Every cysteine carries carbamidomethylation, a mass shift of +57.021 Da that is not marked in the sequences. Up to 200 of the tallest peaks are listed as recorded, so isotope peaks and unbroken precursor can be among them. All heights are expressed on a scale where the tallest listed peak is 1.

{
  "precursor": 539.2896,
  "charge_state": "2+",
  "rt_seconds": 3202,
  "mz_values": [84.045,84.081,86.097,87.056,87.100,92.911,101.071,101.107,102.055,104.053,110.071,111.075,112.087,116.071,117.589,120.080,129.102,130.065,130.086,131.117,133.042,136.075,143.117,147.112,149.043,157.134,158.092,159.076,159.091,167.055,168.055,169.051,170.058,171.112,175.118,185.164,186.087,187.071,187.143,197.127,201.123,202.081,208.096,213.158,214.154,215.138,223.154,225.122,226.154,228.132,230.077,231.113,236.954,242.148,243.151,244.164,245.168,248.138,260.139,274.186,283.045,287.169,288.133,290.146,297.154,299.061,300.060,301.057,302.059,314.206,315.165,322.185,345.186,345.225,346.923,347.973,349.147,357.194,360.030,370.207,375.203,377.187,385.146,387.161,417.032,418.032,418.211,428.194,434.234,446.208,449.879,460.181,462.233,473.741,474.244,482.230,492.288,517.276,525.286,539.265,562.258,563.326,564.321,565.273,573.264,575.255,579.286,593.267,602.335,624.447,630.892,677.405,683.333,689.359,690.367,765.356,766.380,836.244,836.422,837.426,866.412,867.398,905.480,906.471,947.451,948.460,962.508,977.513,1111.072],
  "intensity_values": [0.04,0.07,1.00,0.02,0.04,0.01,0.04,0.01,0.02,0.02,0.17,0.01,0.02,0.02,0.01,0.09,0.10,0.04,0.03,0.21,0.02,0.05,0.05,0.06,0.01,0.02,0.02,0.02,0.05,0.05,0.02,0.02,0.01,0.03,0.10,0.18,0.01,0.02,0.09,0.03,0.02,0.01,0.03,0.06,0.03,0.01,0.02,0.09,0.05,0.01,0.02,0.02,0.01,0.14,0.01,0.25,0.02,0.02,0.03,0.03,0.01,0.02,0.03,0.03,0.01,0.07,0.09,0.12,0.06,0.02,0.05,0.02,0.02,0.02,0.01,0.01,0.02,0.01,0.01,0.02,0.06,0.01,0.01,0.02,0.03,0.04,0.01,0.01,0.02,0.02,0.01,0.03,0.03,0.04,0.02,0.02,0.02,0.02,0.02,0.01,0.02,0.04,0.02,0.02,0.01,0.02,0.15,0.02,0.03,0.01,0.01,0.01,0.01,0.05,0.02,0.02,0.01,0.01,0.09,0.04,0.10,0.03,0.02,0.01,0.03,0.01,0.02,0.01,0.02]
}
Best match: IQFSGGLMPK (0.99)
Species: Nitrospira moscoviensis | Neutral mass: 1076.565 Da | Order not shown by the fragments: I1-Q2, G5-L7
Peaks accounted for: Q-NH3 immonium (84.045), K-NH3 immonium (84.081), L/I immonium (86.097), L/I immonium iso1 (87.100), Q immonium (101.071), K immonium (101.107), M immonium (104.053), F immonium (120.080), y1-H2O (129.102), y1-NH3 (130.086), y1 (147.112), internal SGG (202.081), a2 (214.154), b2-NH3 (225.122), y2-H2O (226.154), internal GGL (228.132), b2 (242.148), b2 iso1 (243.151), y2 (244.164), y2 iso1 (245.168), internal SGGL (315.165), y7++ (345.186), internal FSGG (349.147), y3-H2O (357.194), y3 (375.203), y9-H2O++ (473.741), y9-H2O++ iso1 (474.244), b6-NH3 (573.264), y6 (602.335), y7 (689.359), y7 iso1 (690.367), y8 (836.422), y8 iso1 (837.426), y9-NH3 (947.451), y9-NH3 iso1 (948.460)
Another precursor seems to contribute: VITWPGSYR/2 at m/z 539.79, with y1 (175.118), b2 (213.158), b3 (314.206), y4 (482.230), y5 (579.286), y7 (866.412)

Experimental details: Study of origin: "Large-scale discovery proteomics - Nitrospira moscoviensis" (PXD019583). Derived from Nitrospira moscoviensis. Conditions of this sample: run type: fraction series; strain: M-1; genome: NZ_CP011801.1; material: cells; medium: NOB mineral salts medium with nitrite; setting: membrane bioreactor, steady state; extract: soluble protein fraction, high pH reversed-phase fractionated; fraction: high pH fraction 6. The proteins had been digested by trypsin. The instrument used was Q Exactive.